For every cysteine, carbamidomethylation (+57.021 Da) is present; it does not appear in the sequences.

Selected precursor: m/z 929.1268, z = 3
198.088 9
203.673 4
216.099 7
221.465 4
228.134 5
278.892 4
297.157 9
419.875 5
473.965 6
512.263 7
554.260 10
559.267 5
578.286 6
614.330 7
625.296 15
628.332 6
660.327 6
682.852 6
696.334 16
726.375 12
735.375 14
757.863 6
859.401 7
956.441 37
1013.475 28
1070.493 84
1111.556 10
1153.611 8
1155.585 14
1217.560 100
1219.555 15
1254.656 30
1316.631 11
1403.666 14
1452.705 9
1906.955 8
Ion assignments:
ion	m/z
QS-H2O internal	198.09
QS internal	216.10
VQ internal	228.13
HQFV internal	512.26
y4	554.26
b6	559.27
y5	625.30
b13-H2O 2+	682.85
y6	696.33
b14-H2O 2+	726.38
b14 2+	735.38
y7	859.40
y8	956.44
y9	1013.48
y10	1070.49
b11	1155.59
y11	1217.56
b12	1254.66
y12	1316.63
y13	1403.67
b14-NH3	1452.71
Suggested sequence: TGLGTEAIHQFVQSVFGGPYAAYSER
Probability correct: 98%
Molecular formula: C126H185N33O39; Calculated mass: 2784.3507 Da; Precursor mass error: +2.8 ppm; Share of listed intensity explained: 81%; Bonds covered: 13 of 25; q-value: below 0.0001; Source protein: 6-phosphogluconate dehydrogenase NADP-binding domain-containing protein (FUG_LOCUS511943, A0A4E9ELP6); Protein positions: 203-228; Measured neutral mass: 2784.359 Da

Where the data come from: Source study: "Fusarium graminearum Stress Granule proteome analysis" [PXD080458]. The sample is from Fusarium graminearum. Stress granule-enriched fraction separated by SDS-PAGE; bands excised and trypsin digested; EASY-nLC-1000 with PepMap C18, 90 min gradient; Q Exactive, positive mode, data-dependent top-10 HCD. Sample conditions: extract: stress granule-enriched fraction. Peptides were produced with trypsin as the protease. Acquisition was done on Q Exactive.